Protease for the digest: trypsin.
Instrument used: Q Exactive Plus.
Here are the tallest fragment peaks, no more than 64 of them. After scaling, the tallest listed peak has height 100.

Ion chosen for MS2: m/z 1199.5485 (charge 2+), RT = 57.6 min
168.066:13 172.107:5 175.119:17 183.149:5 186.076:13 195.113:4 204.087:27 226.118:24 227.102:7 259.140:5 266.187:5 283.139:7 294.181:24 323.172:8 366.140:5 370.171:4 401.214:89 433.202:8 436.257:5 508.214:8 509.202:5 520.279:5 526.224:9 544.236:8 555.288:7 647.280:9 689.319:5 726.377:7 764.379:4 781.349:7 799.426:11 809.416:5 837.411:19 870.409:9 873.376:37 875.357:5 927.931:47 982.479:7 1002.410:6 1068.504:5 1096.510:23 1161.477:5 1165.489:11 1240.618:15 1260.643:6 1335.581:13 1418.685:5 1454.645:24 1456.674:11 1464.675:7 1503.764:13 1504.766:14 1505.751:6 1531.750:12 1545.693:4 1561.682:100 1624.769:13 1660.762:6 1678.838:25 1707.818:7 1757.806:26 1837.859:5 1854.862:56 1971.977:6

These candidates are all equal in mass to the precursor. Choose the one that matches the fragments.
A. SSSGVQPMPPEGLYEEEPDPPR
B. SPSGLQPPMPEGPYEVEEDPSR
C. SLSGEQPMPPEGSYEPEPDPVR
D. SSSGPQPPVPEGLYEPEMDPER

Pick D, SSSGPQPPVPEGLYEPEMDPER. How many b and y ions match? 2 for A, 2 for B, 2 for C and 15 for D.

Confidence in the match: 99%
What each peak is:
175.119 y1
401.214 y3
647.280 y5
873.376 y7
1002.410 y8
1165.489 y9
1335.581 y11
1561.682 y13
781.349 y13^2+
1660.762 y14
1757.806 y15
1854.862 y16
927.931 y16^2+
544.236 b6
837.411 b9
526.224 b6-H2O
809.416 a9
195.113 PP internal
226.118 PQ internal
227.102 PE internal
283.139 GPQ internal
294.181 PPV internal
323.172 PQP internal
370.171 SGPQ internal
520.279 PPVPE internal